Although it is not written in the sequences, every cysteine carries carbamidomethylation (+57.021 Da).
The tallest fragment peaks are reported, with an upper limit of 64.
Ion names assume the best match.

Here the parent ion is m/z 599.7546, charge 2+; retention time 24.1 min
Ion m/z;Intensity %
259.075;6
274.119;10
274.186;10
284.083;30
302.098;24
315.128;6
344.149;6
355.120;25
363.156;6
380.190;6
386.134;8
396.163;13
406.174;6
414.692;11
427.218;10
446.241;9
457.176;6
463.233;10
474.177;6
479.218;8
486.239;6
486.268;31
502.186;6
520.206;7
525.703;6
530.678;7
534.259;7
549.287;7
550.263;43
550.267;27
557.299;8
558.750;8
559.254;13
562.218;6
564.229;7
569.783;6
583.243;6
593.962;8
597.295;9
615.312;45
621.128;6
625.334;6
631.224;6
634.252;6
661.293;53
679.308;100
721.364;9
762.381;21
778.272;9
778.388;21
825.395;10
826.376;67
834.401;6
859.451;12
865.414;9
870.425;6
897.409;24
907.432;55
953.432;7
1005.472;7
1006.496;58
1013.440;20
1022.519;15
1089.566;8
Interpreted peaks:
y2 +VR	274.186
y4 +M(ox)E	550.267
y5 +E	679.308
y6 +F	826.376
y7 +A	897.409
b3 +EGD	302.098
b5 +AF	520.206
y4-CH4SO	486.268
y5-CH4SO	615.312
y5-H2O	661.293
y6-CH4SO	762.381
b3-H2O	284.083
b4-H2O	355.120
b5-H2O	502.186
b6-H2O	631.224
b7-H2O	778.272
Putative IDs:
* EGDAFEM(ox)EVR (prob. 0.99)
Formula: C49H75N13O20S; Intensity explained: 47%; Bonds covered: 5 of 9; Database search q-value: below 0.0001; Neutral mass: 1197.495 Da

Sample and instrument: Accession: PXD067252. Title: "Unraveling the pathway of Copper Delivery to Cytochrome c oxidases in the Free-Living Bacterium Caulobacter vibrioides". The sample derives from Caulobacter vibrioides NA1000. Recorded for this sample: strain: NA1000; material: whole cells. The sample was digested using trypsin. The instrument was timsTOF Pro.